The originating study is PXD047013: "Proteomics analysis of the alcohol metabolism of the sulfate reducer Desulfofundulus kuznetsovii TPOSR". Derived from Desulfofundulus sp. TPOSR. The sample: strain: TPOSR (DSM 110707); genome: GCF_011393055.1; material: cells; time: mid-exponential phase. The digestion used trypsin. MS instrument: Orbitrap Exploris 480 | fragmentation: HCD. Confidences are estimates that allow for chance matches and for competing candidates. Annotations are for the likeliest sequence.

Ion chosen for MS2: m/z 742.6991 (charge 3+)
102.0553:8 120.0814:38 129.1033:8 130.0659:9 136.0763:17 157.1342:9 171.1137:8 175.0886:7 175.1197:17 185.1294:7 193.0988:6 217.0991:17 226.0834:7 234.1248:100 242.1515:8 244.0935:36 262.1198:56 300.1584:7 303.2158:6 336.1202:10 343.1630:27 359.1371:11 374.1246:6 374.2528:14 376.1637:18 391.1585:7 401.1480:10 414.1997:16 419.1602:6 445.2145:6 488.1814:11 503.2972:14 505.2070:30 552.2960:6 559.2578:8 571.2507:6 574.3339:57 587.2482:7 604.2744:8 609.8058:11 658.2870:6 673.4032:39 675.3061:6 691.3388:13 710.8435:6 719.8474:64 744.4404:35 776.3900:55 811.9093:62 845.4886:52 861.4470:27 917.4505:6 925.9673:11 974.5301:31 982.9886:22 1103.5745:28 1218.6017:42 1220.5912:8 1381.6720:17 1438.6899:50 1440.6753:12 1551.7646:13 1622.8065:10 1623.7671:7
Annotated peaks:
175.1197 → y1 +R
303.2158 → y2 +K
374.2528 → y3 +A
503.2972 → y4 +E
574.3339 → y5 +A
673.4032 → y6 +V
744.4404 → y7 +A
845.4886 → y8 +T
974.5301 → y9 +E
1103.5745 → y10 +E
552.2960 → y10^2+
1218.6017 → y11 +D
609.8058 → y11^2+
1381.6720 → y12 +Y
691.3388 → y12^2+
1438.6899 → y13 +G
719.8474 → y13^2+
1551.7646 → y14 +L
776.3900 → y14^2+
1622.8065 → y15 +A
811.9093 → y15^2+
861.4470 → y16^2+ +V
925.9673 → y17^2+ +E
982.9886 → y18^2+ +N
262.1198 → b2 +NF
376.1637 → b3 +N
505.2070 → b4 +E
604.2744 → b5 +V
710.8435 → y13-18^2+
917.4505 → y17-17^2+
359.1371 → b3-17
488.1814 → b4-17
587.2482 → b5-17
658.2870 → b6-17
234.1248 → a2
157.1342 → internal-AL-28
171.1137 → internal-VA
185.1294 → internal-AL
226.0834 → internal-NE-18
242.1515 → internal-ALG
244.0935 → internal-NE
300.1584 → internal-EVA
336.1202 → internal-GYD
343.1630 → internal-NEV
374.1246 → internal-DEE
414.1997 → internal-NEVA
102.0553 → immonium E
120.0814 → immonium F
136.0763 → immonium Y
Putative IDs:
  NFNEVALGYDEETAVAEAKR [99%]
Formula: C96H148N26O35
Monoisotopic mass: 2225.0600 Da
Matched intensity: 90%
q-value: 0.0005
Protein match: Glutamate synthase (NADPH/NADH) small chain (SAMN02745219_02206, A0A1M6I5E3)
Position in protein: 25-44
Residues the ladder does not order: N1-F2